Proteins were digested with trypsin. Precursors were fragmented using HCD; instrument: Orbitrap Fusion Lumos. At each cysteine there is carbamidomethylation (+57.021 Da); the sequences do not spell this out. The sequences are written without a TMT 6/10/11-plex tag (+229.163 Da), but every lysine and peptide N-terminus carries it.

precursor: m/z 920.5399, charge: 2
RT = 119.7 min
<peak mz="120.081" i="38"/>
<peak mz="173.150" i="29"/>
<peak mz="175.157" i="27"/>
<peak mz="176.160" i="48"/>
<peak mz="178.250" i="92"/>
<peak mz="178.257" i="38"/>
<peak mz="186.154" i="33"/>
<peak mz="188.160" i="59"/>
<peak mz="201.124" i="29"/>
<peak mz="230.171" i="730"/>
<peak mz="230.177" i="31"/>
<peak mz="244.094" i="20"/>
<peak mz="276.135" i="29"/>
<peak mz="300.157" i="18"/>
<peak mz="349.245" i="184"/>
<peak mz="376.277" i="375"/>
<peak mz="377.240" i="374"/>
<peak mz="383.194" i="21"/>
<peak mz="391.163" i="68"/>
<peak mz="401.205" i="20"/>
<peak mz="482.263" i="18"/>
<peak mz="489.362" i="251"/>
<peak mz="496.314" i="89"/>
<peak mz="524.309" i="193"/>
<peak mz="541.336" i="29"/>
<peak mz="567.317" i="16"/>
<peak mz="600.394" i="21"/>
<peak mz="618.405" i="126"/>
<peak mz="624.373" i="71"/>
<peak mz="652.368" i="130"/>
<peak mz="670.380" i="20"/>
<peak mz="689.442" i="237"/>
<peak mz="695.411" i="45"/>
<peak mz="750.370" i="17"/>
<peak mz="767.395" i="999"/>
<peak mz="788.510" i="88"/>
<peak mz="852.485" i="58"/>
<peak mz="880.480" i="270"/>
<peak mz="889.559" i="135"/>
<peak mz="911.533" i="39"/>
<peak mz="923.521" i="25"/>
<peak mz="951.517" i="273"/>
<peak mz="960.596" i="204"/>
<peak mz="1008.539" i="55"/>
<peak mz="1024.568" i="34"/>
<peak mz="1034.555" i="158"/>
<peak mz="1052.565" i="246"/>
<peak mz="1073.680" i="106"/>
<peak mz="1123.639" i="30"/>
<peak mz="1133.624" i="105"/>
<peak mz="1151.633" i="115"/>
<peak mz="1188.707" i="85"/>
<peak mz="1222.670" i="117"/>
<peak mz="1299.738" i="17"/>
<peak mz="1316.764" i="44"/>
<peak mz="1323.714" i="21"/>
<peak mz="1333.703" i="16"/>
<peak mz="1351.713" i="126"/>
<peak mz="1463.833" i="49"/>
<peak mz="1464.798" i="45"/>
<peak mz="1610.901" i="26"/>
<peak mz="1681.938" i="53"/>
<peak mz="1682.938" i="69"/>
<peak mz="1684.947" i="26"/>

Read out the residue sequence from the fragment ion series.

Given a precursor m/z of 920.5399 and a charge of 2+, the neutral mass equals 1839.065 Da.

We read the y series from the C-terminus, starting from water plus a proton (19.018):
y1 376.277: +357.259 = K(+229.16)
y2 489.362: +113.085 = L/I
y3 618.405: +129.043 = E
y4 689.442: +71.037 = A
y5 788.510: +99.068 = V
y6 889.559: +101.049 = T
y7 960.596: +71.037 = A
y8 1073.680: +113.084 = L/I
y9 1188.707: +115.027 = D
y10 1316.764: +128.057 = Q
y11 1463.833: +147.069 = F
From the final y ion to the full peptide (MH+): 376.24 = F with the terminal +229.16

From the N-terminus, the b series, with one proton (1.007) as its origin:
b1 377.240: +376.233 = F with the terminal +229.16
b2 524.309: +147.069 = F
b3 652.368: +128.059 = Q
b4 767.395: +115.027 = D
b5 880.480: +113.085 = L/I
b6 951.517: +71.037 = A
b7 1052.565: +101.048 = T
b8 1151.633: +99.068 = V
b9 1222.670: +71.037 = A
b10 1351.713: +129.043 = E
b11 1464.798: +113.085 = L/I
Spacing between the final b ion and MH+ minus water: 357.26 = K(+229.16)

With a calculated mass of 1839.055 Da, FFQDIATVAEIK is the matched peptide. Note that the steps do not separate L from I.

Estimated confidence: near certain
Annotated peaks: 120.081 = imm F; 201.124 = TV internal; 230.171 = whole tag; 244.094 = QD internal; 276.135 = FQ internal; 300.157 = DIA internal; 349.245 = a1; 376.277 = y1; 377.240 = b1; 391.163 = FQD internal; 401.205 = DIAT internal; 489.362 = y2; 496.314 = a2; 524.309 = b2; 600.394 = y3-18; 618.405 = y3; 624.373 = a3; 652.368 = b3; 689.442 = y4; 750.370 = b4-17; 767.395 = b4; 788.510 = y5; 852.485 = a5; 880.480 = b5; 889.559 = y6; 911.533 = precursor-18^2; 923.521 = a6; 951.517 = b6; 960.596 = y7; 1024.568 = a7; 1034.555 = b7-18; 1052.565 = b7; 1073.680 = y8; 1123.639 = a8; 1133.624 = b8-18; 1151.633 = b8; 1188.707 = y9; 1222.670 = b9; 1299.738 = y10-17; 1316.764 = y10; 1323.714 = a10; 1333.703 = b10-18; 1351.713 = b10; 1463.833 = y11; 1464.798 = b11